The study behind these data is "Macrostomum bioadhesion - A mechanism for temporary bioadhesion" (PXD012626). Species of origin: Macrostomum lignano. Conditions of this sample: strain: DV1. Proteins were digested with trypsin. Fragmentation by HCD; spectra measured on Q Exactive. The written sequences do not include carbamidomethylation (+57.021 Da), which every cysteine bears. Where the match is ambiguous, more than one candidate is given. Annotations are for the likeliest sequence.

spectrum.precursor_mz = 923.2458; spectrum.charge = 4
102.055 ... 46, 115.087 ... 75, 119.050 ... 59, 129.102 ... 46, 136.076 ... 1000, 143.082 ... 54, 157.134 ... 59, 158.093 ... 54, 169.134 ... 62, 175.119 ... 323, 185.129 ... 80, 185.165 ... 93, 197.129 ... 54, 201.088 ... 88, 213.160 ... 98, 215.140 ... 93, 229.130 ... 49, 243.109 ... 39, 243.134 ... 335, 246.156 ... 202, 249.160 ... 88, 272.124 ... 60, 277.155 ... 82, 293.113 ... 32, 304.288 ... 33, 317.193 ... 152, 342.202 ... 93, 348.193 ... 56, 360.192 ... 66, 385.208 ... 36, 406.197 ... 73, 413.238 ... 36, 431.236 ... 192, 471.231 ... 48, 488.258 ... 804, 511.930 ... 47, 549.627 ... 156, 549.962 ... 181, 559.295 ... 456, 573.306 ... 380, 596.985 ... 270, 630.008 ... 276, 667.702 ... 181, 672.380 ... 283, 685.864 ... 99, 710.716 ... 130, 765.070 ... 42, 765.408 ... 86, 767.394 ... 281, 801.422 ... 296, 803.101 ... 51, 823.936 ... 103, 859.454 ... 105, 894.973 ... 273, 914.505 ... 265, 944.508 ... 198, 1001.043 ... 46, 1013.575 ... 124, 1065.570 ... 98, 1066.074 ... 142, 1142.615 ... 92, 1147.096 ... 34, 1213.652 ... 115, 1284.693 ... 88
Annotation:
175.119: y1
246.156: y2
317.193: y3
431.236: y4
488.258: y5
559.295: y6
672.380: y7
801.422: y8
914.505: y9
1013.575: y10
1142.615: y11
1213.652: y12
1284.693: y13
685.864: b14²⁺
767.394: b15²⁺
511.930: b15³⁺
823.936: b16²⁺
549.627: b16³⁺
859.454: b17²⁺
573.306: b17³⁺
894.973: b18²⁺
596.985: b18³⁺
944.508: b19²⁺
630.008: b19³⁺
1001.043: b20²⁺
667.702: b20³⁺
1065.570: b21²⁺
710.716: b21³⁺
1147.096: b22²⁺
765.070: b22³⁺
158.093: y1-NH3
229.130: y2-NH3
471.231: y5-NH3
115.087: int(AA-CO)
143.082: int(AA)
157.134: int(LA-CO)
169.134: int(PV-CO)
185.129: int(LA)
185.165: int(VL-CO)
197.129: int(PV)
201.088: int(AE)
213.160: int(VL)
215.140: int(LE-CO)
243.109: int(AGN)
243.134: int(LE)
249.160: int(YL-CO)
272.124: int(AAE)
277.155: int(YL)
293.113: int(EY)
342.202: int(VLE)
348.193: int(YLA)
360.192: int(PVY)
385.208: int(LAAE)
406.197: int(LEY)
413.238: int(AVLE)
102.055: imm(E)
136.076: imm(Y)
549.962: b16³⁺ isotope
765.408: b22³⁺ isotope
1066.074: b21²⁺ isotope
Peptide call: KGNYAERVGAGAPVYLAAVLEYLAAEVLELAGNAAR (confidence 0.99)
Monoisotopic mass: 3688.9577 Da; Precursor error: -1.0 ppm; Explained intensity: 98%; Bond coverage: 22 of 35; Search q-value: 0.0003